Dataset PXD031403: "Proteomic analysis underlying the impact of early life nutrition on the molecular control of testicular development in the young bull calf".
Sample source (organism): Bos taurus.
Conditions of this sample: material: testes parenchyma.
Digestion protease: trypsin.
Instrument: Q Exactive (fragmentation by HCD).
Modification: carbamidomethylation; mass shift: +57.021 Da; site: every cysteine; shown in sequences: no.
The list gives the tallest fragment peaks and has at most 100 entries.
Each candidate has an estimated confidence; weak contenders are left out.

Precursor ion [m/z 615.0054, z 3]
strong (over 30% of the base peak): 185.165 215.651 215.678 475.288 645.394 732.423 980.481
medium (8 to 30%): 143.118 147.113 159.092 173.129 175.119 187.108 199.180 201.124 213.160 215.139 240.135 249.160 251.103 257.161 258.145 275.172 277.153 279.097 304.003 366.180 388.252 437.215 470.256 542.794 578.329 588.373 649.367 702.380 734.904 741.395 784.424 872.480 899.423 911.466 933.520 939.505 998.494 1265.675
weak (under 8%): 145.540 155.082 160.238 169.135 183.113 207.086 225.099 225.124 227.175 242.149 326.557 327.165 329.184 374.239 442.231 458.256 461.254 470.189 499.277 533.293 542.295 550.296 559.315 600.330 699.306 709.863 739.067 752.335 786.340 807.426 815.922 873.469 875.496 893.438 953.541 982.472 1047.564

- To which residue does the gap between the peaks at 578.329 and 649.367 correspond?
  The peaks are 71.038 apart, matching alanine (A) with residue mass 71.037.

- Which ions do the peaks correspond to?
  y1	147.113
internal SL-CO	173.129
internal SL-H2O	183.113
a2	185.165
internal SL	201.124
b2	213.160
internal LQ	242.149
y2-H2O	257.161
y2-NH3	258.145
y2	275.172
internal SLQ	329.184
internal DLH	366.180
y3	388.252
internal DLHA	437.215
y4-NH3	458.256
y4	475.288
b5	578.329
y5	588.373
y6	645.394
b6	649.367
y7	732.423
y15 2+	815.922
b8	911.466
b9-H2O	980.481
b9	998.494
y10	1047.564
y12	1265.675

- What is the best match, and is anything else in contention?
  VLDLHAFDSLSGISLQK, probability 99%

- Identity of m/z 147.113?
  m/z 147.113 is labelled y1, which refers to the last residue (K), charge 1+.

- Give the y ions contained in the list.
  y1, y2, y3, y4, y5, y6, y7, y10, y12 and y15.